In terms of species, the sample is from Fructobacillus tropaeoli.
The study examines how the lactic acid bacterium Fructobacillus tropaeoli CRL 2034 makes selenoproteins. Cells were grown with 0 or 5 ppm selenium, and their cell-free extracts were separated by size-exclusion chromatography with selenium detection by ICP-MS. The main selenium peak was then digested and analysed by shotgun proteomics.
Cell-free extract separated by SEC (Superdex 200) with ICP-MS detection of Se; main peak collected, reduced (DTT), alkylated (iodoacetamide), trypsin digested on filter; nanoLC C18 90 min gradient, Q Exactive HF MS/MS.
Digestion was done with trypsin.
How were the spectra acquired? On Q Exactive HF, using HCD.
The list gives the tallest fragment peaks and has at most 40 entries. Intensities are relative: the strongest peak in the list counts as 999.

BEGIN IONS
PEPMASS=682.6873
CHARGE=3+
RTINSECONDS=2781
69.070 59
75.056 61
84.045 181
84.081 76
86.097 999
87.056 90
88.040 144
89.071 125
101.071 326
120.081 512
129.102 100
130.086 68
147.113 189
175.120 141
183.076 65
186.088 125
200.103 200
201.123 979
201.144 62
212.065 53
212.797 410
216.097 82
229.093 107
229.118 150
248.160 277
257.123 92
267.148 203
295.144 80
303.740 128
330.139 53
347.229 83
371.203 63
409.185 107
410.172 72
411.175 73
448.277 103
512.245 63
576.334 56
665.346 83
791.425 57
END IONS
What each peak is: y1 147.11; y2 248.16; y3 347.23; y4 448.28; y5 576.33; y7 791.43; b2 229.12; y1-H2O 129.10; y1-NH3 130.09; a1 88.04; a2 201.12; QG internal 186.09; AQ internal 200.10; NT internal 216.10; NN internal 229.09; QQ internal 257.12; NNT internal 330.14; imm. Q-NH3 84.05; imm. K-NH3 84.08; imm. L/I 86.10; imm. N 87.06; imm. Q 101.07
Assignment: DINNTSLIAQGQSQQTVTK
Posterior probability: 90%
Molecular formula: C84H144N26O33
Monoisotopic mass: 2045.0389 Da
Precursor error: +0.6 ppm
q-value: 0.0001
Source protein: Exopolysaccharide export protein/domain GumC/Wzc1 (GumC) (R53137_KAKDMLNK_00104, A0ABN9YNG7)
Position in protein: 3936-3954
Taxon: Fructobacillus tropaeoli
Observed mass: 2045.040 Da